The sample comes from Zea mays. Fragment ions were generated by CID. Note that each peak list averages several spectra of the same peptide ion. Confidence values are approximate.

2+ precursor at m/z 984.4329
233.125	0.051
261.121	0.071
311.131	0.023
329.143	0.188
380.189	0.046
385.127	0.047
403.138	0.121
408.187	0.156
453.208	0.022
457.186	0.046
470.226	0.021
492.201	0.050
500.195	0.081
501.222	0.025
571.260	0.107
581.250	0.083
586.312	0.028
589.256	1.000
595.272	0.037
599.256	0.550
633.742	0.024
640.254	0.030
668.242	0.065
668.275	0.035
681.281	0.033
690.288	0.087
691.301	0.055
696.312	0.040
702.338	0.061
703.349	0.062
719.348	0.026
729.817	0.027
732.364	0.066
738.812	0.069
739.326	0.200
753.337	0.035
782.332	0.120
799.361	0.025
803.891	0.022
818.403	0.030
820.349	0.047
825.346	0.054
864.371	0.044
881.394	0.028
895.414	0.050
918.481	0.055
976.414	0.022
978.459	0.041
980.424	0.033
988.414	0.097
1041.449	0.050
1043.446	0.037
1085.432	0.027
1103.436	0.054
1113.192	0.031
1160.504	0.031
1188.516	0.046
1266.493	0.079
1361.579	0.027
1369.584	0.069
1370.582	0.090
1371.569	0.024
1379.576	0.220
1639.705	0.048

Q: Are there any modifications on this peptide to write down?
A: Negative.

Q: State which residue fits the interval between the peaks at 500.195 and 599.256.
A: Taking the difference yields 99.061, in agreement with valine (V), residue mass 99.068.

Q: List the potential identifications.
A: ESGEPVPEYDYLPYFY
P(correct): 99%
Next best: -

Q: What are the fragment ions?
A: 233.125 [int(PY-CO)], 261.121 [int(PY)], 311.131 [y(2)-H2O+], 329.143 [y(2)+], 385.127 [b(4)-H2O+], 403.138 [b(4)+], 408.187 [int(PYF)], 492.201 [y(3)+], 500.195 [b(5)+], 571.260 [a(6)+], 581.250 [b(6)-H2O+], 589.256 [y(4)+], 599.256 [b(6)+], 668.242 [int(PEYDY)], 696.312 [b(7)+], 702.338 [y(5)+], 825.346 [b(8)+], 980.424 [y(7)+], 988.414 [b(9)+], 1085.432 [b(10)-H2O+], 1103.436 [b(10)+], 1266.493 [b(11)+], 1361.579 [b(12)-H2O+], 1369.584 [y(10)+], 1370.582 [y(10)+ 13C], 1371.569 [y(10)+ 13C2], 1379.576 [b(12)+], 1639.705 [b(14)+]

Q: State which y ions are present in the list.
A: y2, y3, y4, y5, y7 and y10.